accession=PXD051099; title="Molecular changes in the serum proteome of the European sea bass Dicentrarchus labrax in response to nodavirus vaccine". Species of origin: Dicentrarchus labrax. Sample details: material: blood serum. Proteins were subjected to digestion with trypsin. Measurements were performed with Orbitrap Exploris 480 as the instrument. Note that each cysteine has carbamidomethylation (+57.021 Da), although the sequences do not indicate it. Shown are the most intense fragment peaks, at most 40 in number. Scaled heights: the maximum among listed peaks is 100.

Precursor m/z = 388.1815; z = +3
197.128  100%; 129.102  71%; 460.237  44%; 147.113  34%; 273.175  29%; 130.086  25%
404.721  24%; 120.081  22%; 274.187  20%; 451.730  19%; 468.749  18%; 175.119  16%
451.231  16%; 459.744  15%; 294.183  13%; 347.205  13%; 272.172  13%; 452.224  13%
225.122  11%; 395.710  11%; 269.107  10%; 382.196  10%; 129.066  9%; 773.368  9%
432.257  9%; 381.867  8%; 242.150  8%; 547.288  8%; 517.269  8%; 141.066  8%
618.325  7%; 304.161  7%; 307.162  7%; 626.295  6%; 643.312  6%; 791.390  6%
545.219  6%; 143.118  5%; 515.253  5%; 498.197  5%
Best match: HMFEADKER [0.90]
Theoretical neutral mass: 1161.5237 Da
Precursor error: -0.9 ppm
Backbone bonds with an ion: 6 of 8
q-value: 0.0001
Measured neutral mass: 1161.523 Da
Residues the ladder does not order: H1-M2, F3-E4
Peak assignments: immonium F (120.081), y1 (175.119), b2 (269.107), y2 (304.161), y3 (432.257), b4 (545.219), y4 (547.288), y5 (618.325)